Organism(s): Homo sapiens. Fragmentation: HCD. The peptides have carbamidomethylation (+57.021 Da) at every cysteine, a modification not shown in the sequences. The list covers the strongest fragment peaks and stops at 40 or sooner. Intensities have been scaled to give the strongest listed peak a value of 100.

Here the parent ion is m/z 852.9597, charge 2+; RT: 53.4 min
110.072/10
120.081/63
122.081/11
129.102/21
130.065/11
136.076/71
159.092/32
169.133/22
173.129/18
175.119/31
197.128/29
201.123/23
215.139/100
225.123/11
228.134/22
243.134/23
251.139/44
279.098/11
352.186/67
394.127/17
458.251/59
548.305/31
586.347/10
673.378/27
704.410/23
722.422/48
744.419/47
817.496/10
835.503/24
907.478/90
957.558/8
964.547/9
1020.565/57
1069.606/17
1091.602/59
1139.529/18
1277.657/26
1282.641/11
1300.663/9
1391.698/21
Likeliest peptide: LSINGEAIYASKPWR - 0.99
Formula: C78H121N21O22; Calculated monoisotopic mass: 1703.8995 Da; Error: +3.1 ppm; Share of listed intensity explained: 48%; Cleavages seen: 11 of 14; Observed mass: 1703.905 Da; Order taken from the database: L1-S2, G5-E6, P13-W14
Explained peaks: 136.076 = immonium Y, 159.092 = immonium W, 173.129 = a2, 175.119 = y1, 201.123 = b2, 228.134 = int IN, 458.251 = y3, 586.347 = y4, 673.378 = y5, 744.419 = y6, 907.478 = y7, 1020.565 = y8, 1091.602 = y9, 1277.657 = y11, 1391.698 = y12